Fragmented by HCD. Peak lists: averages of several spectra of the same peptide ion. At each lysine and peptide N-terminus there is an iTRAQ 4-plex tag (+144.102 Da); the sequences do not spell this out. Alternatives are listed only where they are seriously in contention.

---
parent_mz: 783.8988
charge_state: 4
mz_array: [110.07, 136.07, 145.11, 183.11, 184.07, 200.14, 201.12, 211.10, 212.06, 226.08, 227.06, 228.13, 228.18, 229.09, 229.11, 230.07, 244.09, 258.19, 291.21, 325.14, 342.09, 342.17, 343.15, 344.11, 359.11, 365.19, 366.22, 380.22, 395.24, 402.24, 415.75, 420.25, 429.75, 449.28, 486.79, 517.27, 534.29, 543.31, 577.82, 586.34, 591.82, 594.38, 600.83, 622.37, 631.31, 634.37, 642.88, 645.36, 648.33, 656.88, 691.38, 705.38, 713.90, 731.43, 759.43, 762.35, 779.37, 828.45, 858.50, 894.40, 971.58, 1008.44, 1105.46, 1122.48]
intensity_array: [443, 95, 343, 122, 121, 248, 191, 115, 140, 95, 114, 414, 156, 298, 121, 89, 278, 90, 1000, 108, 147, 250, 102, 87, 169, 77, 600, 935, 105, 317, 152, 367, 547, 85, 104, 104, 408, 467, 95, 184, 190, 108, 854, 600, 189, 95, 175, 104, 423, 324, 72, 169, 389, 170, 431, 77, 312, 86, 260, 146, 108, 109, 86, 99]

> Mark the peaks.
291.21: y1 +K | 420.25: y2 +E | 534.29: y3 +N | 648.33: y4 +N | 779.37: y5 +M | 894.40: y6 +D | 1008.44: y7 +N | 1122.48: y8 +N | 258.19: b1 +I | 395.24: b2 +H | 622.37: b4 +NL | 759.43: b5 +H | 380.22: b5^2 | 858.50: b6 +V | 429.75: b6^2 | 971.58: b7 +L | 543.31: b8^2 +N | 656.88: b10^2 +NI | 713.90: b11^2 +N | 402.24: y2-18 | 517.27: y3-17 | 631.31: y4-17 | 762.35: y5-17 | 1105.46: y8-17 | 591.82: b9-17^2 | 705.38: b11-17^2 | 594.38: a4 | 731.43: a5 | 200.14: int NL-28 | 201.12: int LD-28 | 228.13: int NL | 229.09: int NN | 229.11: int LD | 230.07: int ND | 244.09: int DQ | 342.17: int LNN | 343.15: int NLD | 344.11: int NND | 359.11: int DQD | 365.19: int HNL | 110.07: H immonium | 145.11: tag ion

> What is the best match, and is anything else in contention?
IHNLHVLNNINLDQDLNNDMNNEK - 0.99

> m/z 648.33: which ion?
m/z 648.33: y4, the last 4 residues (NNEK), charge 1+.

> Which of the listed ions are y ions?
y1, y2, y3, y4, y5, y6, y7 and y8.

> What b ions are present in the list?
b1, b2, b4, b5, b6, b7, b8, b10 and b11.